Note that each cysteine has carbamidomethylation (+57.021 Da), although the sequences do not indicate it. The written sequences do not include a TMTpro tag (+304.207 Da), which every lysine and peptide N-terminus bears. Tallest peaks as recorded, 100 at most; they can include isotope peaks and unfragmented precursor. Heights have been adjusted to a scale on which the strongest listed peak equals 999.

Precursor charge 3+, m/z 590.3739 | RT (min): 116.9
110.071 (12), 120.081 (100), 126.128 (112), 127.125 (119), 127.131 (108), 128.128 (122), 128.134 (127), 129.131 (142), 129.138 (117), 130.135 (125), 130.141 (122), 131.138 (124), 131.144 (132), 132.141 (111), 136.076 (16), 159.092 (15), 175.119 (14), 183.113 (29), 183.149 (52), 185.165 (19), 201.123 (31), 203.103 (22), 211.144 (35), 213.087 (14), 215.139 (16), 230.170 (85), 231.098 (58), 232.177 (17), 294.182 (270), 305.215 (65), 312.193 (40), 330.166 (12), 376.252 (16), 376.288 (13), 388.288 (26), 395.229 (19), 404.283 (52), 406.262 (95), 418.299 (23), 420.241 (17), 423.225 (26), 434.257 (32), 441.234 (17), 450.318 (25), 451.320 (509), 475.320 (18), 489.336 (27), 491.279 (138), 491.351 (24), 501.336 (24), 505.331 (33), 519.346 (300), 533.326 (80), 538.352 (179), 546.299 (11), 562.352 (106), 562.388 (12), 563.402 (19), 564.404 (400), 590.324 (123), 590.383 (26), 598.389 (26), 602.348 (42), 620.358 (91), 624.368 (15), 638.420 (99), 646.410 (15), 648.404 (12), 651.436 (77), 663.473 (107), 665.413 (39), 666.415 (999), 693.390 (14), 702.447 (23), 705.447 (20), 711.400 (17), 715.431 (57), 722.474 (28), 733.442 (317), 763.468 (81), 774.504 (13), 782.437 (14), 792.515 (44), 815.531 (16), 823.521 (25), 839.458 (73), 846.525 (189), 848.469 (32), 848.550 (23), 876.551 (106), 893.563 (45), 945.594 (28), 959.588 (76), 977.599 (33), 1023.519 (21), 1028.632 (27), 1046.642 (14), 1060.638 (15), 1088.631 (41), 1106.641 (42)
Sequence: TLFPLTEVIK
Match probability: 99%
Mods: only the fixed ones
Molecular formula: C72[13C]14H143N13[15N]4O21
Theoretical neutral mass: 1768.0996 Da
Mass error: +0.2 ppm
Share of listed intensity explained: 67%
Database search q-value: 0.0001
Source protein: X-ray repair cross-complementing protein 5 (Xrcc5, P27641)
Location: 535-544
Observed mass: 1768.100 Da
Order not fixed by the main ion series: none
Marked peaks:
| m/z | ion |
|---|---|
| 451.32 | y1 +K |
| 564.40 | y2 +I |
| 663.47 | y3 +V |
| 792.52 | y4 +E |
| 893.56 | y5 +T |
| 406.26 | b1 +T |
| 519.35 | b2 +L |
| 666.42 | b3 +F |
| 763.47 | b4 +P |
| 876.55 | b5 +L |
| 977.60 | b6 +T |
| 1106.64 | b7 +E |
| 774.50 | y4-18 |
| 501.34 | b2-18 |
| 648.40 | b3-18 |
| 959.59 | b6-18 |
| 1088.63 | b7-18 |
| 491.35 | a2 |
| 638.42 | a3 |
| 183.15 | PL-28 internal |
| 203.10 | TE-28 internal |
| 211.14 | PL internal |
| 213.09 | TE-18 internal |
| 215.14 | LT internal |
| 231.10 | TE internal |
| 294.18 | PLT-18 internal |
| 312.19 | PLT internal |
| 330.17 | TEV internal |
| 441.23 | PLTE internal |
| 120.08 | immonium F |
| 305.22 | intact tag |
| 126.13 | reporter |
| 127.13 | reporter |
| 127.13 | reporter |
| 128.13 | reporter |
| 128.13 | reporter |
| 129.13 | reporter |
| 129.14 | reporter |
| 130.14 | reporter |
| 130.14 | reporter |
| 131.14 | reporter |
| 131.14 | reporter |
| 132.14 | reporter |

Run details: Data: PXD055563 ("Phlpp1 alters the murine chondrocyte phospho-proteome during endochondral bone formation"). The specimen is from Mus musculus. Sample conditions: material: chondrocytes; extract: total protein (unenriched); fraction: 08. Proteins were cut into peptides with trypsin. Mass spectrometer used: Orbitrap Fusion Lumos.